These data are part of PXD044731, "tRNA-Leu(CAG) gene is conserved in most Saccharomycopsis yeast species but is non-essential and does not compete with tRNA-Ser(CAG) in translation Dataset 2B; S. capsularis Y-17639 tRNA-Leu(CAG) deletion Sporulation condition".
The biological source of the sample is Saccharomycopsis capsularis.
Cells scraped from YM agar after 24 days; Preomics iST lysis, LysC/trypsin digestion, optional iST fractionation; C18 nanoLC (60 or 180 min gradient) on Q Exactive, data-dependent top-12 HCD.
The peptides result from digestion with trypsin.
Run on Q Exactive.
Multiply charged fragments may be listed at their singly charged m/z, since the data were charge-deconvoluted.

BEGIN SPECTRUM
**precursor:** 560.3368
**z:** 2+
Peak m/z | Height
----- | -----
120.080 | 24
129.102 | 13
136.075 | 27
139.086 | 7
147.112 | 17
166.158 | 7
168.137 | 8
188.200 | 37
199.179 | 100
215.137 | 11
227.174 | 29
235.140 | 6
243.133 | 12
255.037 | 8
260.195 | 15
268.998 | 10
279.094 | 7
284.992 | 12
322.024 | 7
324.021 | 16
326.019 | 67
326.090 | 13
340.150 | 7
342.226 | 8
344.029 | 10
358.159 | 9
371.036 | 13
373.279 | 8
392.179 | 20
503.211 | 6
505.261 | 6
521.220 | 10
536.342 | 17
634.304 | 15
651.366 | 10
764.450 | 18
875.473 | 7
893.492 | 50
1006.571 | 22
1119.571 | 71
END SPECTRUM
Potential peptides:
1) ILELDYLLK, 0.99
Theoretical neutral mass: 1118.6587 Da; Precursor mass error: +0.3 ppm; Bonds covered: 8 of 8; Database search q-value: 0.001; Observed mass: 1118.659 Da
Assigned peaks: y1-H2O 129.10; Imm-Y 136.08; y1 147.11; a2 199.18; int. LE-CO 215.14; b2 227.17; int. LE 243.13; y2 260.20; int. DY 279.09; int. ELD-H2O 340.15; int. ELD 358.16; y3 373.28; int. LDY 392.18; int. LDYL 505.26; int. ELDY 521.22; y4 536.34; y5 651.37; y6 764.45; y7 893.49; y8 1006.57